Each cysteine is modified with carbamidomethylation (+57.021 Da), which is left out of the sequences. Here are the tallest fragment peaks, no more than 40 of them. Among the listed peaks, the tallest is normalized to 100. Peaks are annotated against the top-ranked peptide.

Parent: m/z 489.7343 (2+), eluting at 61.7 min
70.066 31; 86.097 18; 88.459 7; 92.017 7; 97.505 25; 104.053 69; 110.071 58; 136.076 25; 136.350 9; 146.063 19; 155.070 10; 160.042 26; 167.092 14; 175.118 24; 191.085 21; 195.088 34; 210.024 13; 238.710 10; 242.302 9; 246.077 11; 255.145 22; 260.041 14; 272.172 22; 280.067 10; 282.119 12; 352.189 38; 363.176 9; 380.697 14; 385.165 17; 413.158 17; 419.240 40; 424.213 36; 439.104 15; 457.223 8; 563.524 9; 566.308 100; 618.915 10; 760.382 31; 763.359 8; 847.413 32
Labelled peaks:
175.12,y1
272.17,y2
419.24,y3
566.31,y4
352.19,y5 2+
760.38,y6
380.70,y6 2+
847.41,y7
424.21,y7 2+
413.16,b4
255.15,y2-NH3
191.09,a2
385.17,a4
167.09,int GH-CO
195.09,int GH
282.12,int SGH
70.07,P immonium
104.05,M immonium
110.07,H immonium
Peptide matches:
1. MSGHFFPR (confidence 0.99)
Formula: C45H63N13O10S
Theoretical neutral mass: 977.4542 Da
Precursor error: -0.1 ppm
Bond coverage: 7 of 7
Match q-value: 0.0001
Neutral mass: 977.454 Da
Order taken from the database: none

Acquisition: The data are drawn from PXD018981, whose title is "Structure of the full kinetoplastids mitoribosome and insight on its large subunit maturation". Species in the dataset: Leishmania tarentolae and Trypanosoma cruzi cruzi. Proteins were subjected to digestion with trypsin. The instrument used was Q Exactive.